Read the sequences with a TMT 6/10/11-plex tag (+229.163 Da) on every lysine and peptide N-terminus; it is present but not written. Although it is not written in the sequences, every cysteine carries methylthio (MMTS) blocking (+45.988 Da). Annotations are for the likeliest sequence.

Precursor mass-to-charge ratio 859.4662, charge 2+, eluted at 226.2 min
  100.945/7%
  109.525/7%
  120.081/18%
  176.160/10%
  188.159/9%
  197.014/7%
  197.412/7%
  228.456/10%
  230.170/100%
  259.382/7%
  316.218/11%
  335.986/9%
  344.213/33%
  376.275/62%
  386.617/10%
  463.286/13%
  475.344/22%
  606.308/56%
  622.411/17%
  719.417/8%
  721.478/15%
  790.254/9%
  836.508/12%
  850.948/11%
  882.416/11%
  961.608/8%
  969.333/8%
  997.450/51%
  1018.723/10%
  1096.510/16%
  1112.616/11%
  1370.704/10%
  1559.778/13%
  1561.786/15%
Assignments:
y1 +K: 376.275
y2 +V: 475.344
y3 +F: 622.411
y4 +V: 721.478
y5 +D: 836.508
y7 +FE: 1112.616
b1 +N: 344.213
b3 +FD: 606.308
b5 +FE: 882.416
b6 +D: 997.450
b7 +V: 1096.510
a1: 316.218
a2: 463.286
prec-NH3^2: 850.948
imm F: 120.081
cleaved tag: 230.170
Match: NFDFEDVFVK, secure, 99%
PTMs: only the fixed ones
Molecular formula: C76[13C]8H122N14[15N]2O22
Monoisotopic mass: 1716.9129 Da
Error: +2.9 ppm
Backbone bonds with an ion: 7 of 9
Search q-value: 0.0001
Protein: NADH dehydrogenase [ubiquinone] 1 alpha subcomplex subunit 9, mitochondrial (NDUFA9, G1TM60)
Location: 138-147
Organism: Oryctolagus cuniculus
Neutral mass: 1716.918 Da
Stretches of unproven order: F2-D3, F4-E5

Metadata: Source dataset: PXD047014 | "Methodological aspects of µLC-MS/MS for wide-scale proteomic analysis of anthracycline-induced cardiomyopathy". Species: Oryctolagus cuniculus. Sample details: strain: New Zealand White; material: left ventricular myocardium; tmt channels: daunorubicin-treated and saline control, 3 animals each. Proteolysis: trypsin. These are HCD spectra acquired on Q Exactive.